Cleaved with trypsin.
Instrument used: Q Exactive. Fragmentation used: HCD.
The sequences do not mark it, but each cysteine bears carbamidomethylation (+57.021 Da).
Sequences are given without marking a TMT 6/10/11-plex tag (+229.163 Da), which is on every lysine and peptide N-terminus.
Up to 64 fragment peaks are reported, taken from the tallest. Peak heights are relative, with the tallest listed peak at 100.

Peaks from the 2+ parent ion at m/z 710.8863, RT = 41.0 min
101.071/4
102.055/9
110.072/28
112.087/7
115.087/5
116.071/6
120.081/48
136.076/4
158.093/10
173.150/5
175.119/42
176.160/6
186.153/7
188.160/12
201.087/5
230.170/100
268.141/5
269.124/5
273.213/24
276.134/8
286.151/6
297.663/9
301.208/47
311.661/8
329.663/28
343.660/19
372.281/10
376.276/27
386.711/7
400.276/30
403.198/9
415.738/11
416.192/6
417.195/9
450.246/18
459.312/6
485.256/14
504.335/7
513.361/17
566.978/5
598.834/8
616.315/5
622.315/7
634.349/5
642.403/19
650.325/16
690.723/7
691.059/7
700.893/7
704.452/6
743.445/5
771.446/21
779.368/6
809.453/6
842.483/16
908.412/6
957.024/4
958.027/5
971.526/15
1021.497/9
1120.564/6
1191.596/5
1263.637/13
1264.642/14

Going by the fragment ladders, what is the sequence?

A neutral mass of 1419.758 Da follows from the precursor at m/z 710.8863 with charge 2+.

y ions: C-terminus first, starting mass water plus a proton (19.018):
y1 175.119: +156.101 = R
y3 450.246: +275.127 = a gap that could be F + Q
y5 650.325: +200.079 = a gap that could be A + E
y6 779.368: +129.043 = E
y7 908.412: +129.044 = E
y8 1021.497: +113.085 = L/I
y9 1120.564: +99.067 = V
Delta (MH+ - last y): 300.20 = A with the terminal +229.16

b series (read from the N-terminus; start 1.007, a proton):
b1 301.208: +300.201 = A with the terminal +229.16
b2 400.276: +99.068 = V
b3 513.361: +113.085 = L/I
b4 642.403: +129.042 = E
b5 771.446: +129.043 = E
b6 842.483: +71.037 = A
b7 971.526: +129.043 = E
End of the b ladder to MH+ - H2O: 431.23 = an unassigned stretch

Partial sequence: AVLEEAE[275.127]R. L = Leu or Ile.

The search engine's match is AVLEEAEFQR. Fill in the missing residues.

Gap 275.127 -> FQ (275.127)
Peptide mass: 1419.756 Da (calculated).

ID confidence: 99%
Ions assigned: {"intact tag": 230.170, "immonium F": 120.081, "b1": 301.208, "y1": 175.119, "b2": 400.276, "a1": 273.213, "b5": 771.446, "b4": 642.403, "y3": 450.246, "b3": 513.361, "y5": 650.325, "b6": 842.483, "b7": 971.526, "y1-17": 158.093, "a2": 372.281, "immonium E": 102.055, "y8": 1021.497, "FQ internal": 276.134, "immonium R-17": 112.087, "y2-17": 286.151, "y7": 908.412, "y9": 1120.564, "y6": 779.368, "EA internal": 201.087, "immonium Q": 101.071}